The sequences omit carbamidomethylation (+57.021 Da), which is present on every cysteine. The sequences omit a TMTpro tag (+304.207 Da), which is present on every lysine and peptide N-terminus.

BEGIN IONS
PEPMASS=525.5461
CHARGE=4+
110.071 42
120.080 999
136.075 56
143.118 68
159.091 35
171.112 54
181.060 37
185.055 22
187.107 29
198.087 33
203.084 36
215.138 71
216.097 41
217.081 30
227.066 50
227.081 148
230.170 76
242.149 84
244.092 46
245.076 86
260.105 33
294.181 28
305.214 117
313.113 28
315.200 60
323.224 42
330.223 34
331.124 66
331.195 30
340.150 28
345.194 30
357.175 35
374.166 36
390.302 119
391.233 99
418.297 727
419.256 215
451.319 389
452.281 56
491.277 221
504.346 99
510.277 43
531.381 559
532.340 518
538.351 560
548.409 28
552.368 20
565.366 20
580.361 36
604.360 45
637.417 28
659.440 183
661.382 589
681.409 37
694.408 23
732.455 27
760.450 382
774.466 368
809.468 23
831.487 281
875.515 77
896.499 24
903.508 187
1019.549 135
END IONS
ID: ADIGVAMGIAGSDVSK
Match probability: 0.99
Theoretical neutral mass: 2098.1589 Da
Precursor error: -1.7 ppm
Explained intensity: 35%
From protein: Sodium/potassium-transporting ATPase subunit alpha-3 (Atp1a3, P06687)
Residues: 718-733
Species: Rattus norvegicus
Annotation: 451.319 = y1; 538.351 = y2; 637.417 = y3; 896.499 = y6; 491.277 = b2; 604.360 = b3; 661.382 = b4; 760.450 = b5; 831.487 = b6; 1019.549 = b8; 732.455 = a5; 198.087 = internal AGS-H2O; 216.097 = internal AGS; 242.149 = internal GIA; 260.105 = internal AMG; 331.124 = internal AGSD; 305.214 = whole tag

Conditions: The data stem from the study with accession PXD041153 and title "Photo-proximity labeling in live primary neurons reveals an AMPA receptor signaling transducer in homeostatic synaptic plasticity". The sample was obtained from Rattus norvegicus. Sample details: material: primary neurons. The peptides result from digestion with trypsin. Instrument of acquisition: Orbitrap Exploris 480. Processing: isotope clusters collapsed and converted to charge 1; other peaks left as measured.